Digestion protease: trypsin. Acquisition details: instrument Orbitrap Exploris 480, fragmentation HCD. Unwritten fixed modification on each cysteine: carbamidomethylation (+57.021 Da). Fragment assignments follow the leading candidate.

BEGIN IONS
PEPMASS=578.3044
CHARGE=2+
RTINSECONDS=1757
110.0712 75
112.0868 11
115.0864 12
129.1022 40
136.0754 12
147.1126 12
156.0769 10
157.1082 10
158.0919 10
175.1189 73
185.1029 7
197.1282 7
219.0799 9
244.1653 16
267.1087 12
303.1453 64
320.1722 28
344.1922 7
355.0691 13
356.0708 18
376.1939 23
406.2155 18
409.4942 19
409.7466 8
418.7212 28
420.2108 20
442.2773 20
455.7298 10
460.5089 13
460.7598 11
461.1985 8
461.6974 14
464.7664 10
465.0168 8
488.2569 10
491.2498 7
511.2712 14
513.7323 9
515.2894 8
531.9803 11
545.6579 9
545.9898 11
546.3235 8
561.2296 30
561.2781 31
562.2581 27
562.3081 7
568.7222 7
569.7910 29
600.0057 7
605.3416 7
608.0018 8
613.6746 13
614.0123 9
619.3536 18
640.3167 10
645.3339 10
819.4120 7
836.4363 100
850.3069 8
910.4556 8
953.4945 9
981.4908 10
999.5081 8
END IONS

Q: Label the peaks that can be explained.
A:
y8 836.4363
imm H 110.0712
y1 175.1189
b2-NH3 303.1453
prec-NH3 2+ 569.7910
b2 320.1722
y8 2+ 418.7212
b7 2+ 420.2108
y5 511.2712
imm Y 136.0754
imm R-NH3 112.0868
y1-NH3 158.0919
b8 2+ 455.7298
y6 640.3167
b5 645.3339
b9 981.4908
y1-H2O 157.1082
y9-NH3 2+ 488.2569
a9 953.4945
b8 910.4556
b9 2+ 491.2498
int. PV 197.1282
y8-NH3 819.4120

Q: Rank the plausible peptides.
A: {"YRPVEGHAAR": 0.99}

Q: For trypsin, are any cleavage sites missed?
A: No.

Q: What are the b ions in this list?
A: b2, b5, b7, b8 and b9.

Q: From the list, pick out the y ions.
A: y1, y5, y6 and y8.